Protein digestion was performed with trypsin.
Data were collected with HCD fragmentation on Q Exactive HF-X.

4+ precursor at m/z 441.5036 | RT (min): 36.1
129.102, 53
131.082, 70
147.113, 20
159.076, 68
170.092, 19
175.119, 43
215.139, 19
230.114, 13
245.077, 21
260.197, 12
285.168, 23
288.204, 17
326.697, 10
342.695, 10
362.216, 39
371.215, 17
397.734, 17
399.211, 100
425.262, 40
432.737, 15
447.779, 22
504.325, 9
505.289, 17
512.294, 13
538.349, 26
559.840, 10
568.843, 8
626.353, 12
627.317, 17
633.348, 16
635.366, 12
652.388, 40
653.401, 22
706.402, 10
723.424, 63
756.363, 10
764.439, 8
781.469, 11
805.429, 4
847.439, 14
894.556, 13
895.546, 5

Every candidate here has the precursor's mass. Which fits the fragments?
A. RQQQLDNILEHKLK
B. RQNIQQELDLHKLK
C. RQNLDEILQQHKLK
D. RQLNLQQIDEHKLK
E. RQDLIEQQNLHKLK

RQNLDEILQQHKLK, option C. b and y ion matches: 3 for A, 6 for B, 14 for C, 5 for D and 4 for E.

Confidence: 99%
Ions assigned: 129.10 is y1-H2O | 147.11 is y1 | 260.20 is y2 | 285.17 is b2 | 371.22 is a3 | 399.21 is b3 | 447.78 is y7 2+ | 504.33 is y8 2+ | 512.29 is b4 | 559.84 is y9-H2O 2+ | 568.84 is y9 2+ | 626.35 is y10 2+ | 627.32 is b5 | 653.40 is y5 | 756.36 is b6 | 764.44 is y6-NH3 | 781.47 is y6 | 894.56 is y7